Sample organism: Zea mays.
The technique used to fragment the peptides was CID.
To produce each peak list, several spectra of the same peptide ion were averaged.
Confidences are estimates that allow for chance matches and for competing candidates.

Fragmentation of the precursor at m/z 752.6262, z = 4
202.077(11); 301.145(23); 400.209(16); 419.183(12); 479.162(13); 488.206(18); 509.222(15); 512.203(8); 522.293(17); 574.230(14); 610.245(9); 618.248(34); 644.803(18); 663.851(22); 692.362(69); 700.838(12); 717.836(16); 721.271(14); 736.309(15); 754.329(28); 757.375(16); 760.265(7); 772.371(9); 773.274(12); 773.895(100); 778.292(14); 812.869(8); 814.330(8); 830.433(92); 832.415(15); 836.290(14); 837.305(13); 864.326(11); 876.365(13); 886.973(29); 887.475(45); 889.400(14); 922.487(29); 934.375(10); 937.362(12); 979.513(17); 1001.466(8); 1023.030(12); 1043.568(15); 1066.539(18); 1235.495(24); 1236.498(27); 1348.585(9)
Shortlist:
#1 SNVVDDM[Oxidation]VSSNAILYGPGEHPDHVVVIK (prob. 90%)
Modified residues: oxidation on M7
Elemental formula: C131H207N35O44S
Intensity explained: 60%
Cleavages seen: 13 of 27
Annotated peaks: 1043.568 is y9, 522.293 is y9 2+, 663.851 is y12 2+, 692.362 is y13 2+, 773.895 is y14 2+, 830.433 is y15 2+, 886.973 is y16 2+, 922.487 is y17 2+, 979.513 is y18 2+, 1023.030 is y19 2+, 1066.539 is y20 2+, 202.077 is b2, 301.145 is b3, 400.209 is b4, 876.365 is b8, 1235.495 is b12, 1348.585 is b13, 760.265 is b7-NH3, 887.475 is y16 2+ iso1, 1236.498 is b12 iso1